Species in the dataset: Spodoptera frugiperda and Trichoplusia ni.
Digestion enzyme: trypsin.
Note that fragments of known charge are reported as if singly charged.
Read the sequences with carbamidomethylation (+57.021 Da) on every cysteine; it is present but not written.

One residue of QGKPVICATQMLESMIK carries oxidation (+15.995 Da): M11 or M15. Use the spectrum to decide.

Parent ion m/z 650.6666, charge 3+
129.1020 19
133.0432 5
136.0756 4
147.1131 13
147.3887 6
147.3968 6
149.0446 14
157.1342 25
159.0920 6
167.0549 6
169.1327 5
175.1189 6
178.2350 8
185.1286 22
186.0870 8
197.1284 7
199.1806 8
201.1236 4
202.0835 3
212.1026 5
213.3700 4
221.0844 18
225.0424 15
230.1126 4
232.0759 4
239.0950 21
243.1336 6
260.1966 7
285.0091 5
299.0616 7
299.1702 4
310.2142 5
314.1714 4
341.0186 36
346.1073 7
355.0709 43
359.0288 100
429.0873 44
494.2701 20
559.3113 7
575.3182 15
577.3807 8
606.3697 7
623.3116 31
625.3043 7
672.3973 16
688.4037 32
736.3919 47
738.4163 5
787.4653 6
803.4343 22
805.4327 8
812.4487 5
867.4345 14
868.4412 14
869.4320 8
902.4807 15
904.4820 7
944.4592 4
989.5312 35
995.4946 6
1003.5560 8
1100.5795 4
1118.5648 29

Site assignment: M15 (QGKPVICATQMLESM[+15.9949]IK). The observation of y4 at 494.2701, y5 at 623.3116 and y6 at 736.3919 is consistent with M15 and inconsistent with M11.

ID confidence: 99%
Assignments:
ion	m/z
y6	736.3919
y5	623.3116
y7-64	803.4343
y4	494.2701
y1-18	129.1020
y6-64	672.3973
y7 M+1	868.4412
y7	867.4345
y1	147.1131
b2	186.0870
b6-17	606.3697
y5-64	559.3113
y2	260.1966
y8	995.4946
immonium C(cam)	133.0432